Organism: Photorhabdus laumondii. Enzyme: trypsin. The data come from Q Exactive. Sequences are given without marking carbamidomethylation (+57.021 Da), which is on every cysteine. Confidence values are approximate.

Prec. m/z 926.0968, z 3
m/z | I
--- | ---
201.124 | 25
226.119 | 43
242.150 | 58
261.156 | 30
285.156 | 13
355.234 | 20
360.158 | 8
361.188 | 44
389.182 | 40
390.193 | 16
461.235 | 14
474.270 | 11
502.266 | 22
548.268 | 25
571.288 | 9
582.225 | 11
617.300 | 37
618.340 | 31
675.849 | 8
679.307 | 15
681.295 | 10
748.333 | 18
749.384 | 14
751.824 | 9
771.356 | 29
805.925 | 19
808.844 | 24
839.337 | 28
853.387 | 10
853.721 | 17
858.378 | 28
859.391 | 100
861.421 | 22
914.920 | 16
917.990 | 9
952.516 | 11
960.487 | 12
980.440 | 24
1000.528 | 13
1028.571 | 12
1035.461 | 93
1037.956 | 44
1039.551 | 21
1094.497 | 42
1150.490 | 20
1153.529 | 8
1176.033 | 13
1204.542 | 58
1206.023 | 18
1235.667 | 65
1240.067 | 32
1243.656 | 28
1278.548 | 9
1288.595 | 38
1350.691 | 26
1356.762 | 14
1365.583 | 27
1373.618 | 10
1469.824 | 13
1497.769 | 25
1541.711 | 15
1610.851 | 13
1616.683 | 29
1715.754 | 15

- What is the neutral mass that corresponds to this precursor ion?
  2775.269 Da, obtained as 3 × (m/z − 1.00728).

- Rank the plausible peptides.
  SLPAGYLDMIVGGHSQDPVCMSAENK
Confidence: 99%
Other possibilities: nothing close

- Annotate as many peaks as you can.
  {"261.16": "y2", "461.24": "y4", "548.27": "y5", "679.31": "y6", "839.34": "y7", "1035.46": "y9", "1150.49": "y10", "1278.55": "y11", "1365.58": "y12", "751.82": "y13^2", "1616.68": "y15", "808.84": "y15^2", "1715.75": "y16", "858.38": "y16^2", "914.92": "y17^2", "980.44": "y18^2", "1037.96": "y19^2", "1094.50": "y20^2", "1176.03": "y21^2", "1204.54": "y22^2", "1240.07": "y23^2", "1288.60": "y24^2", "859.39": "y24^3", "201.12": "b2", "571.29": "b6-H2O", "226.12": "PAG internal", "360.16": "LDM internal", "389.18": "PAGY internal", "502.27": "PAGYL internal", "617.30": "PAGYLD internal"}